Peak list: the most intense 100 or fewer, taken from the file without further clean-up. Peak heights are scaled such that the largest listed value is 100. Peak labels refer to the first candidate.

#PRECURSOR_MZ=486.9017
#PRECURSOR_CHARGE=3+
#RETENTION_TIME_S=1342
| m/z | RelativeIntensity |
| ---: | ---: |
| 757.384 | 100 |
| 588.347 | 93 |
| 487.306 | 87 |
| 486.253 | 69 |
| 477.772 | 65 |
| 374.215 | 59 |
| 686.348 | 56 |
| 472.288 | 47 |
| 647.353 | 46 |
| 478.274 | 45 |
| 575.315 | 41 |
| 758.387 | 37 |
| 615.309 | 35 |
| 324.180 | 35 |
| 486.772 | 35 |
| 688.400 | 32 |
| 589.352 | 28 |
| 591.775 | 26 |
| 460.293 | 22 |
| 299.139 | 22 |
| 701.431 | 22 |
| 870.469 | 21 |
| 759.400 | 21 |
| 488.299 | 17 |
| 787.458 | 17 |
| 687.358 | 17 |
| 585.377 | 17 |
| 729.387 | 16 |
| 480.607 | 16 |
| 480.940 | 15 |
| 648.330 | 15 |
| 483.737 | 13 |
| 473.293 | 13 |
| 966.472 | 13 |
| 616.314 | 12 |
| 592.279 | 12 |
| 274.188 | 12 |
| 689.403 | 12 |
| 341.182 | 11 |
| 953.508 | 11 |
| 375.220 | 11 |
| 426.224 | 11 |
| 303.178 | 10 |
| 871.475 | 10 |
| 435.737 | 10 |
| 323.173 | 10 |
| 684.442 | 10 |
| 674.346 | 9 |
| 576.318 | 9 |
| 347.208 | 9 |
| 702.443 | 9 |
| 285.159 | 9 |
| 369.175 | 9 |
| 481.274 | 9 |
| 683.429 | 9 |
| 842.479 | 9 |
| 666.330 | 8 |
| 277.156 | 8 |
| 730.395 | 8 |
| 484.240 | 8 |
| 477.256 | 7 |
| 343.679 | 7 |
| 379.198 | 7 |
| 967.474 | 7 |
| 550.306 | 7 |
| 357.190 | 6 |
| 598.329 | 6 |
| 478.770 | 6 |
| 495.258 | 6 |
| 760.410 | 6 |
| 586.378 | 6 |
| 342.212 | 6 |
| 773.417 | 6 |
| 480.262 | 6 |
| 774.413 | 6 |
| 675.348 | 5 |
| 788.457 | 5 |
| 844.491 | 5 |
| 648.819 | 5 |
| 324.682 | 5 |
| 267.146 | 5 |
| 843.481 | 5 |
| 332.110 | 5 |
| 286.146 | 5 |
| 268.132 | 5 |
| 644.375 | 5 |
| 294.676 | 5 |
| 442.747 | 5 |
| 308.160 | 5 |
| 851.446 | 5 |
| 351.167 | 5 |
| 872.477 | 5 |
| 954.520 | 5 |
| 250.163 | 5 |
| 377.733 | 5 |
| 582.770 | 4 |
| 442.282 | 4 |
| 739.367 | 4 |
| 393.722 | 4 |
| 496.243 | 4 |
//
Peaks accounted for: 480.262 = y3 +WFK; 666.330 = y5 +AD; 851.446 = y7 +GK; 426.224 = y7++; 966.472 = y8 +N[Deamidated]; 483.737 = y8++; 591.775 = y10++ +SE; 648.330 = y11++ +L; 277.156 = b2 +YL; 582.770 = y10-H2O++; 484.240 = y8++ isotope; 592.279 = y10++ isotope; 967.474 = y8 isotope
Candidate: YLSEN[Deamidated]GKADWFK (prob. 70%)
Precursor neutral mass: 1457.683 Da

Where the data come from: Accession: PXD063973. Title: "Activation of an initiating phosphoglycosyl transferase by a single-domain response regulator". Sampled organism(s): Myxococcus xanthus DK 1622. Cleavage enzyme: trypsin. Spectra were recorded on Orbitrap Exploris 480 using HCD fragmentation.